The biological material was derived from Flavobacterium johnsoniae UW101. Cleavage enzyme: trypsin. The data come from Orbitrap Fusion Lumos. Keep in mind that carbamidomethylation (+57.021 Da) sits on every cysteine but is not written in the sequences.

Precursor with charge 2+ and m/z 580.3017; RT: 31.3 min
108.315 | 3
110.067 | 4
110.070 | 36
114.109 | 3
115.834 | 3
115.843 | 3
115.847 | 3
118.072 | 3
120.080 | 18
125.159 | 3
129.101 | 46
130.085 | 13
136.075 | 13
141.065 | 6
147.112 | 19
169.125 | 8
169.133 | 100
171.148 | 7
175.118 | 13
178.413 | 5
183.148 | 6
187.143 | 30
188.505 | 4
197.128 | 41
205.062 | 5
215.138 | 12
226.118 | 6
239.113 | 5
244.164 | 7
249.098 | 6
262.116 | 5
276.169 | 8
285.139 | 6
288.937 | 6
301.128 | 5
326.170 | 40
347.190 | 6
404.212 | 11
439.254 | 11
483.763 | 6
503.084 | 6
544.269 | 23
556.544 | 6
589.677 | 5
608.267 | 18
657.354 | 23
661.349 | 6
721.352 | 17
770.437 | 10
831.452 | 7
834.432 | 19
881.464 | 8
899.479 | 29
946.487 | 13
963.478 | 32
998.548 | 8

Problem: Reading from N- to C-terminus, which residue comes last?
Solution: Lysine, K.

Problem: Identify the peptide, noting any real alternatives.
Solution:
#1 PVEIIGM[+15.9949]GAEK | 0.99

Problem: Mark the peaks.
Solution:
m/z 129.101: y(1)-H2O
m/z 130.085: y(1)-NH3
m/z 147.112: y(1)
m/z 169.133: a(2)
m/z 197.128: b(2)
m/z 205.062: internal GM[+15.9949]
m/z 326.170: b(3)
m/z 347.190: y(3)
m/z 404.212: y(4)
m/z 439.254: b(4)
m/z 544.269: y(6)-CH4SO
m/z 608.267: y(6)
m/z 657.354: y(7)-CH4SO
m/z 721.352: y(7)
m/z 770.437: y(8)-CH4SO
m/z 834.432: y(8)
m/z 899.479: y(9)-CH4SO
m/z 963.478: y(9)
m/z 998.548: y(10)-CH4SO

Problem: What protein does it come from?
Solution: Elongation factor Tu (tuf, A5FIJ9), residues 242 to 252.